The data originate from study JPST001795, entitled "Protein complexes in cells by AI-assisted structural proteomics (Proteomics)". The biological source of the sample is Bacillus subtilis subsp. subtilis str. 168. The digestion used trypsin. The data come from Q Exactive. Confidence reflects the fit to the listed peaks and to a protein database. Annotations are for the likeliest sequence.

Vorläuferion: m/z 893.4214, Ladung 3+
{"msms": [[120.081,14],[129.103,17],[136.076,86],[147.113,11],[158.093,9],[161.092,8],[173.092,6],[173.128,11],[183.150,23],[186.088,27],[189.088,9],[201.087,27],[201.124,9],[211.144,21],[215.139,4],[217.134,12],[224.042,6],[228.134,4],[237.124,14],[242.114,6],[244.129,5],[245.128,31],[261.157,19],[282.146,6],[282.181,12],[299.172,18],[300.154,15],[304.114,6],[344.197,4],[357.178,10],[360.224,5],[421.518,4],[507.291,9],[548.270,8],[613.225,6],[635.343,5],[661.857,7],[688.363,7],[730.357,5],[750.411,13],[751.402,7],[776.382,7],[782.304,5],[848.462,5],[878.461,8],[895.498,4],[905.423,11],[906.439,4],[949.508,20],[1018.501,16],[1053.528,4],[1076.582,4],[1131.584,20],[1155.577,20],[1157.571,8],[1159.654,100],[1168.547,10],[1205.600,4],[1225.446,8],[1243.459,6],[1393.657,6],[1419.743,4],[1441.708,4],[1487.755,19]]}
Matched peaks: 1159.654 [y11] | 136.076 [immonium Y] | 186.088 [internal-QG] | 201.087 [internal-AE] | 183.150 [internal-PL-CO] | 211.144 [internal-PL] | 949.508 [y9] | 261.157 [y2] | 129.103 [y1-H2O] | 120.081 [immonium F] | 750.411 [y7] | 282.181 [internal-PLA] | 173.128 [internal-SL-CO] | 147.113 [y1] | 189.088 [b2] | 201.124 [internal-SL] | 507.291 [y4] | 158.093 [internal-QG-CO] | 878.461 [y8] | 161.092 [a2] | 1225.446 [b11-H2O] | 661.857 [y12++] | 173.092 [internal-AE-CO] | 304.114 [b3] | 1243.459 [b11] | 360.224 [y3] | 244.129 [y2-NH3] | 782.304 [b7]
Candidate peptides:
1) TSDAEFMMENSLYPLAQGSVFVNK (firm, 99%)
Formula: C118H180N28O39S2 | Error: +0.7 ppm | Bonds covered: 13 of 23 | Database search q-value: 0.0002